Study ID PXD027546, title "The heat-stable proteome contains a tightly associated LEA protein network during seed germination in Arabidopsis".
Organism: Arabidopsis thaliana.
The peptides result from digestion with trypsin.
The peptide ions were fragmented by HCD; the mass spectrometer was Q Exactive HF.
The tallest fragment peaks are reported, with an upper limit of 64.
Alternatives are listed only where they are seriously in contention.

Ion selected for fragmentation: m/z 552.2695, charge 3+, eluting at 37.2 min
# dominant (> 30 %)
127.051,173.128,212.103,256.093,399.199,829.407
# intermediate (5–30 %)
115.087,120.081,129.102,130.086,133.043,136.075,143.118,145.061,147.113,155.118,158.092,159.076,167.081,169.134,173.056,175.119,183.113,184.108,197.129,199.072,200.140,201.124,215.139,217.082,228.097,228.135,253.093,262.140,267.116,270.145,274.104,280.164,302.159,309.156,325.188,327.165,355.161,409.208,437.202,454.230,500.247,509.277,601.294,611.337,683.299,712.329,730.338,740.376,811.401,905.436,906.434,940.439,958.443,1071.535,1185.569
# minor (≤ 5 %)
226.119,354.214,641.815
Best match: GDTVPNLEVETTHDK, 99%
Chemical formula: C69H111N19O28
Theoretical neutral mass: 1653.7846 Da
Explained intensity: 43%
Bonds covered: 13 of 14
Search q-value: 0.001
Neutral mass: 1653.787 Da
Residues the ladder does not order: G1-D2
Annotation: 129.102 y1-H2O, 130.086 y1-NH3, 145.061 a2, 147.113 y1, 173.056 b2, 256.093 b3-H2O, 262.140 y2, 274.104 b3, 325.188 int(PNL), 355.161 b4-H2O, 399.199 y3, 454.230 int(PNLE), 500.247 y4, 601.294 y5, 641.815 y11 2+, 712.329 y6-H2O, 730.338 y6, 811.401 y7-H2O, 829.407 y7, 940.439 y8-H2O, 958.443 y8, 1071.535 y9, 1185.569 y10